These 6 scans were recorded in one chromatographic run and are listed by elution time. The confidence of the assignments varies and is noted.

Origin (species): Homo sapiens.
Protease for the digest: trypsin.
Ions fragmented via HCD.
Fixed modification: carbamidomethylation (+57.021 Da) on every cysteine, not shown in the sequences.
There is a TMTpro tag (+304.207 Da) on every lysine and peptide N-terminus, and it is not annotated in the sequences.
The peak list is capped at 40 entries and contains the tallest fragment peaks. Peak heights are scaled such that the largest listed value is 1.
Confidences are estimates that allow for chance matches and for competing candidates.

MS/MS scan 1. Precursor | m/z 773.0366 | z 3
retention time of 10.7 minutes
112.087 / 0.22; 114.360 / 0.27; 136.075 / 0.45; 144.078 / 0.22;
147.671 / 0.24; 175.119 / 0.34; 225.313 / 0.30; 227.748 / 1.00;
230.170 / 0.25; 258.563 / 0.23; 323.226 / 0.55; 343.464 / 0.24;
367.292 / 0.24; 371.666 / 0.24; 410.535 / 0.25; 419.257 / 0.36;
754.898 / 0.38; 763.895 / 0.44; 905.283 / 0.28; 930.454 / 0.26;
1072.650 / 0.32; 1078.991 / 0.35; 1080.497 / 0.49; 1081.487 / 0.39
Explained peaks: no ion series assigned
Candidate: unassigned

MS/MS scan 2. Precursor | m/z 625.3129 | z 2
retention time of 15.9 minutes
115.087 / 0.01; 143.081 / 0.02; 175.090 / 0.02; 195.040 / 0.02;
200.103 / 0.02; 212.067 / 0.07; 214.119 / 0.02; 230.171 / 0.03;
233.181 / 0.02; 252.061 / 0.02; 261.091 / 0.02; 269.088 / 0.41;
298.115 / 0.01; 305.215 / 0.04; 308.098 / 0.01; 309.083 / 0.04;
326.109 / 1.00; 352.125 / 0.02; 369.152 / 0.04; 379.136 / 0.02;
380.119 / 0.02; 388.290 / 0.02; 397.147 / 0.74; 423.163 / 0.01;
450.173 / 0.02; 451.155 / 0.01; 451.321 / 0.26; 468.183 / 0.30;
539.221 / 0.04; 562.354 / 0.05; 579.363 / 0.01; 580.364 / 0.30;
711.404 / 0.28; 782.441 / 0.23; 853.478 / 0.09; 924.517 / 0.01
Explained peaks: no ion series assigned
Candidate: no peptide assigned

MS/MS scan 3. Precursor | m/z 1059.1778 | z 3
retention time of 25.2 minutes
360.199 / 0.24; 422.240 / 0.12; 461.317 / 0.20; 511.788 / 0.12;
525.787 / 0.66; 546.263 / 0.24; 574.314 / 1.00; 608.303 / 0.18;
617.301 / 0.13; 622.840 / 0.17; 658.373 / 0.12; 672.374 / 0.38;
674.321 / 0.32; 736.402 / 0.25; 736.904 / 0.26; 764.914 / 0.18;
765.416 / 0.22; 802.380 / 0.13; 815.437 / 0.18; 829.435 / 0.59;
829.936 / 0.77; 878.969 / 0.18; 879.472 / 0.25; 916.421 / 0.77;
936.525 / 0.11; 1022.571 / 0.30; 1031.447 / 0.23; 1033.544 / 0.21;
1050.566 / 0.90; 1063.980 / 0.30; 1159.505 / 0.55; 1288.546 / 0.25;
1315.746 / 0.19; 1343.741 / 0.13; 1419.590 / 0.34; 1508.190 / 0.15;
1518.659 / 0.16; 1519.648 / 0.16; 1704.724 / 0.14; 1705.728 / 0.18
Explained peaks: no ion series assigned
Candidate: none found

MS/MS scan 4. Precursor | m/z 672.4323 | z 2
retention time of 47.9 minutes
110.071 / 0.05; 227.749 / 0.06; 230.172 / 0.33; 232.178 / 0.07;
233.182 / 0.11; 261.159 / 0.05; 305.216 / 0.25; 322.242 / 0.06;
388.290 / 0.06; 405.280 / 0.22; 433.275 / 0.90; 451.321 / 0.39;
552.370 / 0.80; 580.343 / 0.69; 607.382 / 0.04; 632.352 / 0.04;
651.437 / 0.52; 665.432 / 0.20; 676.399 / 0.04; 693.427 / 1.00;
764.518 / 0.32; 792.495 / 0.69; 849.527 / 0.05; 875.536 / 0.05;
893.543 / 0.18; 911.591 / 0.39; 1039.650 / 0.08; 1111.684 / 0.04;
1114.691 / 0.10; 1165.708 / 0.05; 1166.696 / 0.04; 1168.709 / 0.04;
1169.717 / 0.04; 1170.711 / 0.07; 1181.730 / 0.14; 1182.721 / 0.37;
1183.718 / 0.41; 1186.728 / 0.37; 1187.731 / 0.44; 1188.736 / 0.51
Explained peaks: no ion series assigned
Candidate: no peptide assigned

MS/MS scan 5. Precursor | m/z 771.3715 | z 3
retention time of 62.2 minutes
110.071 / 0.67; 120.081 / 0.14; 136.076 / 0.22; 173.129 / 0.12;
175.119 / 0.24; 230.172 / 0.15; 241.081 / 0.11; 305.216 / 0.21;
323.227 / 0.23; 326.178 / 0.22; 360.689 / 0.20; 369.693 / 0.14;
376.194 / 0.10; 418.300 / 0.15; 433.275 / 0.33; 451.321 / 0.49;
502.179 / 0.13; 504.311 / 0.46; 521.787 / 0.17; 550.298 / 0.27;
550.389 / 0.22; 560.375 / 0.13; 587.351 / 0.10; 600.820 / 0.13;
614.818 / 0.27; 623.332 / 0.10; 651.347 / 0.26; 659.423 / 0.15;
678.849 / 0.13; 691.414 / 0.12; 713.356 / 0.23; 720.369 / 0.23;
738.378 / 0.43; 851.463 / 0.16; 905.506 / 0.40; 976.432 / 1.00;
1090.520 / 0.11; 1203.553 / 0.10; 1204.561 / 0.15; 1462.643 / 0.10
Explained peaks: no ion series assigned
Candidate: unidentified

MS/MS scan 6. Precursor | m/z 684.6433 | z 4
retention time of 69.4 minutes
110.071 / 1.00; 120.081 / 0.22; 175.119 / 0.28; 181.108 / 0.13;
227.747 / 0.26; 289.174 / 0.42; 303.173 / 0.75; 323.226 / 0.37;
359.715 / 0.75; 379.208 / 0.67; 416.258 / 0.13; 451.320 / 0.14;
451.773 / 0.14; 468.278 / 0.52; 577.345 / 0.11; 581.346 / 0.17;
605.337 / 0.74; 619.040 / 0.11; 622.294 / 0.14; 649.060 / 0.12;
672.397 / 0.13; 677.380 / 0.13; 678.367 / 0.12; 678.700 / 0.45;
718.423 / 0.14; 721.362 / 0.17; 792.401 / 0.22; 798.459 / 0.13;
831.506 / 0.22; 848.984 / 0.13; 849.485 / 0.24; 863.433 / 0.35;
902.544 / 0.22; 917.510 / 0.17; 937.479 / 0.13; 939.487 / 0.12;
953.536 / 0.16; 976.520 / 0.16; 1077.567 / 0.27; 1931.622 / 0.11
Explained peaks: no ion series assigned
Candidate: no peptide assigned